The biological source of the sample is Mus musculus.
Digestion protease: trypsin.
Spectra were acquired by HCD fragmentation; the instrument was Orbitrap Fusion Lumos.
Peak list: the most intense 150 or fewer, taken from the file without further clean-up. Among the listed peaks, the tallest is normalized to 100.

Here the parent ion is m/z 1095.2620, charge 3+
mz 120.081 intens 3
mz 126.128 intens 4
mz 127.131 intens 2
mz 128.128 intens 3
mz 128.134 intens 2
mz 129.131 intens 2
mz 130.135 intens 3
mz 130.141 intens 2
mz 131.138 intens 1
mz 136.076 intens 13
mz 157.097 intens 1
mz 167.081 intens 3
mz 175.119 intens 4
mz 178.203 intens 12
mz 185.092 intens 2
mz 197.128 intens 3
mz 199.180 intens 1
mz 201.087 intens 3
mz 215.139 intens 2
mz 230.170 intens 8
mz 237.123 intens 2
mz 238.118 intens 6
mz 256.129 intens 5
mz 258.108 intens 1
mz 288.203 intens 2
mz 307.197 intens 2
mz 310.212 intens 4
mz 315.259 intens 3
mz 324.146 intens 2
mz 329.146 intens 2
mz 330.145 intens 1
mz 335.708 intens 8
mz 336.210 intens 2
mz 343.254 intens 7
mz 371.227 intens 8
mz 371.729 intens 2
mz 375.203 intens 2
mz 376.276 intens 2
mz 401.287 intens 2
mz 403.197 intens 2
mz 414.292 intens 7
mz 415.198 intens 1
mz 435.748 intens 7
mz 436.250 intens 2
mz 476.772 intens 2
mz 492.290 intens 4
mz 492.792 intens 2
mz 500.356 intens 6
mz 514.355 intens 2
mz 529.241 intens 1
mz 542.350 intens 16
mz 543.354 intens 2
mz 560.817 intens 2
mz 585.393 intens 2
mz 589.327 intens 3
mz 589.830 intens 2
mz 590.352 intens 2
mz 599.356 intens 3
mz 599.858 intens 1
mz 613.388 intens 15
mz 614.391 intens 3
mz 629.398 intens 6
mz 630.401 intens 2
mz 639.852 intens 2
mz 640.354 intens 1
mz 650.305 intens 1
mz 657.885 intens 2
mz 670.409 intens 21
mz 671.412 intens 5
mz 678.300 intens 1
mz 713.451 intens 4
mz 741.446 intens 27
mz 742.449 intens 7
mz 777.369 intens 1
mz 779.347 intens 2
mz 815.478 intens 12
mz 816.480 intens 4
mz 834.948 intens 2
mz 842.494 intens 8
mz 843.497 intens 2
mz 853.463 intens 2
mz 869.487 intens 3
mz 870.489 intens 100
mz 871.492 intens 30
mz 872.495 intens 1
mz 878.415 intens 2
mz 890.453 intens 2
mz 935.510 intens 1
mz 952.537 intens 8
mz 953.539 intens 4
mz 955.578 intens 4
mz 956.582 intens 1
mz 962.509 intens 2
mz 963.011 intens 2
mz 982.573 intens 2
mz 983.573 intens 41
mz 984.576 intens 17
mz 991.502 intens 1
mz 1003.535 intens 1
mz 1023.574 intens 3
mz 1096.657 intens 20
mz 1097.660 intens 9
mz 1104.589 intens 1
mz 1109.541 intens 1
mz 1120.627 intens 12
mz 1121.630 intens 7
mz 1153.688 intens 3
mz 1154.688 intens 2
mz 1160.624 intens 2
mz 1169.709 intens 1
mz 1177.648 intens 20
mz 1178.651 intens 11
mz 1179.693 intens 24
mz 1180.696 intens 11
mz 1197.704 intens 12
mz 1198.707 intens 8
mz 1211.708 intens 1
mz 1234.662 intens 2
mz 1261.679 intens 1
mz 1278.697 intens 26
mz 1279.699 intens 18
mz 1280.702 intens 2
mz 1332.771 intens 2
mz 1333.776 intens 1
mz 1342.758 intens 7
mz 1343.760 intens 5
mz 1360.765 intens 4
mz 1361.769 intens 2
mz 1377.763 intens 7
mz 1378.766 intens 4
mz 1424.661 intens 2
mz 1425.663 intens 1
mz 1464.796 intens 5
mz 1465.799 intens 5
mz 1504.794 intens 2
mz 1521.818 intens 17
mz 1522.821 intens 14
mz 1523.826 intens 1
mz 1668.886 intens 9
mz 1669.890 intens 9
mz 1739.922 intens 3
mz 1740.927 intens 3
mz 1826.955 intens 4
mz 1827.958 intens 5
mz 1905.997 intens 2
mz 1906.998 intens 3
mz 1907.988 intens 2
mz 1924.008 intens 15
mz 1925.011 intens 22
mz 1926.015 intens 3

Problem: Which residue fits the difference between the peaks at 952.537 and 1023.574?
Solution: Gap of 71.037 observed, consistent with residue mass 71.037 for alanine (A).

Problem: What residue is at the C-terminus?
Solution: Arginine, written R.

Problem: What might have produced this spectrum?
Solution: [TMT6plex]-LAQAGAEILTYPSAFGSVTGPAHWEVLLR, 99%

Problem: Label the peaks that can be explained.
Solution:
mz,ion
120.081,imm. F
126.128,tag reporter
127.131,tag reporter
128.128,tag reporter
128.134,tag reporter
129.131,tag reporter
130.135,tag reporter
130.141,tag reporter
131.138,tag reporter
136.076,imm. Y
157.097,int PS-CO
167.081,int PS-H2O
175.119,y1
185.092,int PS
197.128,int LT-H2O
201.087,int AE
215.139,int LT
230.170,whole tag
238.118,int PSA-H2O
256.129,int PSA
258.108,int GAE
288.203,y2
315.259,a1
324.146,int HW
329.146,int AGAE
343.254,b1
401.287,y3
403.197,int PSAF
414.292,b2
415.198,int WEV
476.772,y7++
500.356,y4
514.355,a3
542.350,b3
543.354,b3 isotope
560.817,y9++
585.393,a4
589.327,y10++
589.830,y10++ isotope
613.388,b4
614.391,b4 isotope
629.398,y5
630.401,y5 isotope
639.852,y11++
640.354,y11++ isotope
670.409,b5
671.412,b5 isotope
713.451,a6
741.446,b6
742.449,b6 isotope
815.478,y6
816.480,y6 isotope
834.948,y15++
842.494,a7
843.497,a7 isotope
853.463,b7-NH3
870.489,b7
871.492,b7 isotope
872.495,b7 2nd isotope
935.510,y7-NH3
952.537,y7
953.539,y7 isotope
955.578,a8
956.582,a8 isotope
962.509,y18++
963.011,y18++ isotope
983.573,b8
984.576,b8 isotope
1023.574,y8
1120.627,y9
1121.630,y9 isotope
1160.624,y10-NH3
1169.709,a10
1177.648,y10
1178.651,y10 isotope
1179.693,b10-H2O
1180.696,b10-H2O isotope
1197.704,b10
1198.707,b10 isotope
1261.679,y11-NH3
1278.697,y11
1279.699,y11 isotope
1280.702,y11 2nd isotope
1332.771,a11
1333.776,a11 isotope
1342.758,b11-H2O
1343.760,b11-H2O isotope
1360.765,b11
1361.769,b11 isotope
1377.763,y12
1378.766,y12 isotope
1464.796,y13
1465.799,y13 isotope
1504.794,y14-NH3
1521.818,y14
1522.821,y14 isotope
1523.826,y14 2nd isotope
1668.886,y15
1669.890,y15 isotope
1739.922,y16
1740.927,y16 isotope
1826.955,y17
1827.958,y17 isotope
1905.997,y18-H2O
1906.998,b17
1907.988,b17 isotope
1924.008,y18
1925.011,y18 isotope
1926.015,y18 2nd isotope

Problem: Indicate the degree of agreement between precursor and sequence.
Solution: The mass error is +1.2 ppm, as the calculated m/z is 1095.2607.

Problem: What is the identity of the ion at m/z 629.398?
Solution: m/z 629.398 = y5; the last 5 residues (EVLLR), charge 1+.